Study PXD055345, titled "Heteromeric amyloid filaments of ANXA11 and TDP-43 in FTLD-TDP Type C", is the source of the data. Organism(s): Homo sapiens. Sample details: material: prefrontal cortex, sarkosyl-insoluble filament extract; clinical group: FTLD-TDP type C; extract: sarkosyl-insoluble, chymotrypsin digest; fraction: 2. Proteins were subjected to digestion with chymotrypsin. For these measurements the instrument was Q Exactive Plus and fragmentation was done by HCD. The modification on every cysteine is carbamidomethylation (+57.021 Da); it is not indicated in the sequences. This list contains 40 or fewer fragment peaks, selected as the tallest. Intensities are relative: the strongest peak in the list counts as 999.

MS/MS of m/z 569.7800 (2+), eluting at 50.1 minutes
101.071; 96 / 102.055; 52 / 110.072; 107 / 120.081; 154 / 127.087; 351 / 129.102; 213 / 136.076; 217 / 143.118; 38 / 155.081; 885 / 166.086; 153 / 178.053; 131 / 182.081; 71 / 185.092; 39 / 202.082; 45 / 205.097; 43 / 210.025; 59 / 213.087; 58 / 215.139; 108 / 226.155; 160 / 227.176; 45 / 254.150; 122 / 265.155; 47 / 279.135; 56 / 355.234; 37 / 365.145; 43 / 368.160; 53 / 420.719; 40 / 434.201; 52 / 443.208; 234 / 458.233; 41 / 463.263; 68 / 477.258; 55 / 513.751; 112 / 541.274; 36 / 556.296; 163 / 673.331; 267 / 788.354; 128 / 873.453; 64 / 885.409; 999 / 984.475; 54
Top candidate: GPVPDTARYY, probability 0.99
Mods: none
Precursor mass error: -0.0 ppm
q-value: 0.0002
Source protein: Aconitate hydratase, mitochondrial (ACO2, Q99798)
Order taken from the database: T6-Y9
Annotated peaks:
a(2) 127.09
imm(Y) 136.08
b(2) 155.08
y(1) 182.08
int PD-CO 185.09
int PD 213.09
a(3) 226.16
b(3) 254.15
y(7)-H2O++ 434.20
y(7)++ 443.21
y(9)++ 541.27
y(5) 673.33
y(6) 788.35
y(7) 885.41
y(8) 984.48